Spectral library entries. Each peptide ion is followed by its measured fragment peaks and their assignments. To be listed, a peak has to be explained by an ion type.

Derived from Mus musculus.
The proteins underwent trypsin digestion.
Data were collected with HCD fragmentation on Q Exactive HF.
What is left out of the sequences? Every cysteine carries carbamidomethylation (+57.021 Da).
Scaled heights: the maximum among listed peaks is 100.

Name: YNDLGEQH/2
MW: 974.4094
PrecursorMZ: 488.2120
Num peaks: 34
156.08 100 y1
187.07 10 internal GE
201.12 7 internal DL-CO
229.12 5 internal DL
230.08 9 internal ND
250.12 11 a2
258.11 3 internal EQ
261.09 25 b2-NH3
266.12 21 y2-H2O
267.11 43 y2-NH3
278.11 33 b2
284.14 21 y2
286.14 5 internal DLG
300.16 4 internal LGE
315.13 12 internal GEQ
343.16 7 internal NDL
376.11 23 b3-NH3
393.14 40 b3
395.17 7 y3-H2O
413.18 10 y3
415.18 8 internal DLGE
428.21 6 internal LGEQ
452.19 7 y4-H2O
453.17 8 y4-NH3
470.20 80 y4
565.27 3 y5-H2O
566.26 4 y5-NH3
583.28 36 y5
680.30 6 y6-H2O
681.28 7 y6-NH3
698.31 46 y6
794.34 4 y7-H2O
795.33 13 y7-NH3
812.35 26 y7
Certainty: 99%

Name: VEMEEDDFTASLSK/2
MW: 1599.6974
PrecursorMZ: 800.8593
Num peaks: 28
147.11 9 y1
201.12 73 a2
216.13 4 y2-H2O
229.12 100 b2
233.10 24 internal EM-CO
234.15 18 y2
241.08 6 internal EE-H2O
243.08 11 internal EM-H2O
259.09 6 internal EE
261.09 35 internal EM
347.23 9 y3
360.16 15 b3
372.12 5 internal EME-H2O
390.13 13 internal EME
434.26 27 y4
461.21 4 a4
489.20 4 b4
505.30 21 y5
606.35 25 y6
686.80 4 y12^2
753.42 18 y7
868.44 18 y8
983.47 44 y9
1094.50 12 y10-H2O
1112.51 65 y10
1224.54 5 y11-NH3
1241.56 41 y11
1372.60 42 y12
Certainty: 99%

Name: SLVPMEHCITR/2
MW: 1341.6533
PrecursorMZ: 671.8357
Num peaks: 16
173.13 37 a2
175.12 5 y1
201.11 8 internal PM-CO
201.12 68 b2
229.10 6 internal PM
300.19 5 b3
358.14 4 internal PME
473.72 7 y7^2
522.24 73 y8^2
549.28 8 y4
571.78 6 y9^2
686.34 17 y5
815.38 17 y6
946.42 13 y7
1043.48 100 y8
1142.54 5 y9
Certainty: 99%